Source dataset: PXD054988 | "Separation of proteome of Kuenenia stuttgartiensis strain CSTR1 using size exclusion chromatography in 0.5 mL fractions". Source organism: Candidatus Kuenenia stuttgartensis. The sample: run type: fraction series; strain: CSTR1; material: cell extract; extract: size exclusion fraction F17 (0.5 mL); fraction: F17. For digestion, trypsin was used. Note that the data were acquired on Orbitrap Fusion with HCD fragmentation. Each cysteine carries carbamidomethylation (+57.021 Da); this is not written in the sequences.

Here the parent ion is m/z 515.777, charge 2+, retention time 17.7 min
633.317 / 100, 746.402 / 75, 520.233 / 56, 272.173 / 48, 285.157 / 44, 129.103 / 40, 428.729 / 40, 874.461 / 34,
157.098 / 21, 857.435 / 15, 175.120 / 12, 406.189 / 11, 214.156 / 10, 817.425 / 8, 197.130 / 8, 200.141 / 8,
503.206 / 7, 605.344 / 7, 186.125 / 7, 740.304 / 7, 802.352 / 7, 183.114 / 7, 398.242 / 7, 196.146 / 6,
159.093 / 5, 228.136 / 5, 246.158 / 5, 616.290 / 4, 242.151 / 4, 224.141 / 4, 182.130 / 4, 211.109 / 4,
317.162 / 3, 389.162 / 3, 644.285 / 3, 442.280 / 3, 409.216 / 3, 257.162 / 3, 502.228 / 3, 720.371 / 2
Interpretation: GVQIINCAR
Match probability: 0.99
Monoisotopic mass: 1029.5389 Da; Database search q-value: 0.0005; Protein: D-3-phosphoglycerate dehydrogenase (serA, Q1PZY1); Measured neutral mass: 1029.539 Da; Order taken from the database: G1-V2
Explained peaks:
633.317 / 100 (y5), 746.402 / 75 (y6), 520.233 / 56 (y4), 272.173 / 48 (?), 285.157 / 44 (b3), 129.103 / 40 (a2), 428.729 / 40 (?), 874.461 / 34 (y7),
157.098 / 21 (b2), 857.435 / 15 (y7-NH3), 175.120 / 12 (y1), 406.189 / 11 (y3), 214.156 / 10 (int. QI-CO), 817.425 / 8 (?), 197.130 / 8 (?), 200.141 / 8 (int. VQ-CO),
503.206 / 7 (y4-NH3), 605.344 / 7 (?), 186.125 / 7 (?), 740.304 / 7 (?), 802.352 / 7 (?), 183.114 / 7 (?), 398.242 / 7 (b4), 196.146 / 6 (?),
159.093 / 5 (?), 228.136 / 5 (int. VQ), 246.158 / 5 (y2), 616.290 / 4 (y5-NH3), 242.151 / 4 (int. QI), 224.141 / 4 (?), 182.130 / 4 (?), 211.109 / 4 (?),
317.162 / 3 (y5^2), 389.162 / 3 (y3-NH3), 644.285 / 3 (?), 442.280 / 3 (?), 409.216 / 3 (?), 257.162 / 3 (a3), 502.228 / 3 (?), 720.371 / 2 (?)